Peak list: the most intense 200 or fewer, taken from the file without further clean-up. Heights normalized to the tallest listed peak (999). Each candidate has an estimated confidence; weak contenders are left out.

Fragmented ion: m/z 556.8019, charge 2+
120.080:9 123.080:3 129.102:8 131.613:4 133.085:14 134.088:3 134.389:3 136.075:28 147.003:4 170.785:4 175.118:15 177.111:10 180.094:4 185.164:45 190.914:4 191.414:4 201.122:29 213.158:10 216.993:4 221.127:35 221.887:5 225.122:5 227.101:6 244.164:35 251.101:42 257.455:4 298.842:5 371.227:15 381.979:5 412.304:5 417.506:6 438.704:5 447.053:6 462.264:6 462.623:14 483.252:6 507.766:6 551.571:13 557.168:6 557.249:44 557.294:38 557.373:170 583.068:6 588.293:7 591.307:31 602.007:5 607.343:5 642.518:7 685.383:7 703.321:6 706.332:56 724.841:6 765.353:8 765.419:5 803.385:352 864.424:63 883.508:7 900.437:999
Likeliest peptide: VLPPDESSLR, 0.99
Modified residues: none | Monoisotopic mass: 1111.5873 Da | Intensity explained: 68% | Backbone bonds with an ion: 6 of 9 | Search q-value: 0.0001 | Order not fixed by the main ion series: V1-L2, S7-L9
Ion assignments: 175.118 y1, 185.164 a2, 201.122 SL internal, 213.158 b2, 462.264 y4, 591.307 y5, 706.332 y6, 803.385 y7, 900.437 y8

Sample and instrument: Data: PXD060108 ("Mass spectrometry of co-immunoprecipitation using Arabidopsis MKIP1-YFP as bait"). The sample is from Arabidopsis thaliana. Experimental condition: strain: Col-0; extract: anti-YFP co-immunoprecipitate. enzyme=trypsin. The spectra were recorded on Q Exactive. The software merged each recognised isotope cluster into one peak at charge 1.